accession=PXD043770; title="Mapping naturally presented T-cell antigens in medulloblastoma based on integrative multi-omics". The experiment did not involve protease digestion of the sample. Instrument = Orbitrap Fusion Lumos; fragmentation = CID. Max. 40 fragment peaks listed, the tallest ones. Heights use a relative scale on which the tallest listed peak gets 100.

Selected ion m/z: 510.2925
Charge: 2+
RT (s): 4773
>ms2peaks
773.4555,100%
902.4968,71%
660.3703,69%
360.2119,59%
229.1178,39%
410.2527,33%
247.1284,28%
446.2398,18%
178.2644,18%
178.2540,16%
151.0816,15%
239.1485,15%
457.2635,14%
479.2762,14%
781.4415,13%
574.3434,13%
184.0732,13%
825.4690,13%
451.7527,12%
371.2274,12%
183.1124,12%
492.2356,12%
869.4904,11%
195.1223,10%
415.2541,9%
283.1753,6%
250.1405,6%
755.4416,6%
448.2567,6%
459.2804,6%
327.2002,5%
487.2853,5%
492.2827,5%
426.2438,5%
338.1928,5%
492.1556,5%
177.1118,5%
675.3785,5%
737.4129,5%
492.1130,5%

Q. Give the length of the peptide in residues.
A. 9 residues in total.

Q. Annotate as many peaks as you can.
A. 247.1284 is y2; 360.2119 is y3; 574.3434 is y5; 737.4129 is y6; 283.1753 is b3; 446.2398 is b4; 660.3703 is b6; 773.4555 is b7; 902.4968 is b8; 451.7527 is b8^2; 229.1178 is y2-H2O; 755.4416 is b7-H2O; 457.2635 is TLIE internal

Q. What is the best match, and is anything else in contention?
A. PGKYTLIEV 0.90

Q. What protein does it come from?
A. Protein mono-ADP-ribosyltransferase PARP3 (PARP3, Q9Y6F1), residues 147 to 155.

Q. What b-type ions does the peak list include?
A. b3, b4, b6, b7 and b8.